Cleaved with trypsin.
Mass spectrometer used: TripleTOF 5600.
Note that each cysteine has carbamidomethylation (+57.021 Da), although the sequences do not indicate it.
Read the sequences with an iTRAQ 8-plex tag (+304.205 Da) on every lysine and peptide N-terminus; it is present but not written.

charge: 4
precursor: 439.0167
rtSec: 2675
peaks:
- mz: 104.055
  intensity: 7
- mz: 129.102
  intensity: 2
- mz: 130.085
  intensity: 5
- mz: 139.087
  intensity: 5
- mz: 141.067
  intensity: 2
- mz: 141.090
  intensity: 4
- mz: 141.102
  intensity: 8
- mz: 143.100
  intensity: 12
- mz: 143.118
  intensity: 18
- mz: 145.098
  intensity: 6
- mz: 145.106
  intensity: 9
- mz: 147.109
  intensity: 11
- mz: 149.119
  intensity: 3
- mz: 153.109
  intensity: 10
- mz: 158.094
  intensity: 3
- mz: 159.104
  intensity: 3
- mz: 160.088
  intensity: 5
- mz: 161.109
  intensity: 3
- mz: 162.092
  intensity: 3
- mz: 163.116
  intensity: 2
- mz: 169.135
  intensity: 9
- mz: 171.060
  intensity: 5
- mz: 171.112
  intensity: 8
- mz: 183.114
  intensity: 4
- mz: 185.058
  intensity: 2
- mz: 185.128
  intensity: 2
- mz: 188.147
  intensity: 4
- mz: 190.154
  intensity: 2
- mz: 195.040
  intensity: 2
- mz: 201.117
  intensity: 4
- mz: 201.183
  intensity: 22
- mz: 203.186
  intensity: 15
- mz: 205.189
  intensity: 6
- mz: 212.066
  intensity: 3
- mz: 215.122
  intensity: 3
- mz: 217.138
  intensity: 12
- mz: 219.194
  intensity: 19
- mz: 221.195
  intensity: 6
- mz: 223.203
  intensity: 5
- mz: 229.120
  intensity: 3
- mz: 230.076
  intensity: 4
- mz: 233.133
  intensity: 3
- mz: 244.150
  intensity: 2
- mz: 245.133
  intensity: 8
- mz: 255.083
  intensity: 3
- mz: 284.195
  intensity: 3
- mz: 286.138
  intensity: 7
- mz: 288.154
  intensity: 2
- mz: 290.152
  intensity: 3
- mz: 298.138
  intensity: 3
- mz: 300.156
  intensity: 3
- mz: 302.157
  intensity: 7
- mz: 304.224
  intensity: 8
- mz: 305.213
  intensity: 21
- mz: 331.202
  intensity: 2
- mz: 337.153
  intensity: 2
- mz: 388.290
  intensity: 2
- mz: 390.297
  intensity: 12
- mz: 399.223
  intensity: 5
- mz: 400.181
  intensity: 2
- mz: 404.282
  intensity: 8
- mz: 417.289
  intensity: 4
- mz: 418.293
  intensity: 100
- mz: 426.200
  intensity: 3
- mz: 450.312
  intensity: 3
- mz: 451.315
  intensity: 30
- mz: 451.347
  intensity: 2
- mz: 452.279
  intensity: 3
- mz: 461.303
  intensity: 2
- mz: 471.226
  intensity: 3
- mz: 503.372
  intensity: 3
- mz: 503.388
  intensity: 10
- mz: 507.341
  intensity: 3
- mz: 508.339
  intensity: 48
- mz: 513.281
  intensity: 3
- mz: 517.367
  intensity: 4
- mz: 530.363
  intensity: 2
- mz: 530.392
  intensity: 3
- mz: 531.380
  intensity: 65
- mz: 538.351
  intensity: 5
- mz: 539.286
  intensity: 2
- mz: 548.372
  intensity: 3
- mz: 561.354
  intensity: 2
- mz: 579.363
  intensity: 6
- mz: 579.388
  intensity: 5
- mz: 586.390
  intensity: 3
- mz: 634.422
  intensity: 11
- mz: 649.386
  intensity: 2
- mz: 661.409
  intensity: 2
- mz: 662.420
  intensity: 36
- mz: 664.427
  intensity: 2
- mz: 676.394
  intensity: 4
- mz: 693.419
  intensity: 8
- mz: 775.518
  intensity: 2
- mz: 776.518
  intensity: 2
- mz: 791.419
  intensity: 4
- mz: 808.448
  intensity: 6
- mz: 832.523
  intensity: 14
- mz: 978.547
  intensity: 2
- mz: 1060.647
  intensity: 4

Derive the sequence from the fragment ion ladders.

The precursor's neutral mass is 1752.038 Da, given m/z 439.0167 and charge 4+.

The y series is read from the C-terminus and starts from water plus a proton (19.018):
y1 451.315: +432.297 = K(+304.21)
y2 508.339: +57.024 = G
y3 579.388: +71.049 = A
y4 693.419: +114.031 = N
y5 808.448: +115.029 = D
y7 978.547: +170.099 = a gap, perhaps A + V, or G + L/I
Remaining mass between the last y ion and MH+: 774.50 = a gap that this step does not resolve

b ladder as read from the N-terminus, with a proton (1.007) as the base:
b1 418.293: +417.286 = L/I with the terminal +304.21
b2 531.380: +113.087 = L/I
b3 662.420: +131.040 = M
b4 775.518: +113.098 = L/I
b5 832.523: +57.005 = G
b7 1060.647: +228.124 = a gap, perhaps D + L/I, or E + V

Joining the ladders at b 832.523 and y 808.448: 113.08 = L/I

LLMLGLDNAGK is the matched peptide, and its calculated mass is 1752.043 Da. The steps do not tell L from I, so the letters chosen there are not shown by the ladders.

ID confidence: 99%
Interpreted peaks: 451.315 is y1, 508.339 is y2, 579.388 is y3, 693.419 is y4, 808.448 is y5, 978.547 is y7, 418.293 is b1, 531.380 is b2, 662.420 is b3, 775.518 is b4, 832.523 is b5, 1060.647 is b7, 676.394 is y4-NH3, 791.419 is y5-NH3, 390.297 is a1, 503.388 is a2, 634.422 is a3, 143.118 is int LG-CO, 171.112 is int LG, 217.138 is int LM-CO, 229.120 is int LD, 230.076 is int DN, 245.133 is int LM, 284.195 is int LGL, 286.138 is int GLD, 399.223 is int LGLD, 400.181 is int GLDN, 104.055 is Imm-M, 305.213 is whole tag, 776.518 is b4 isotope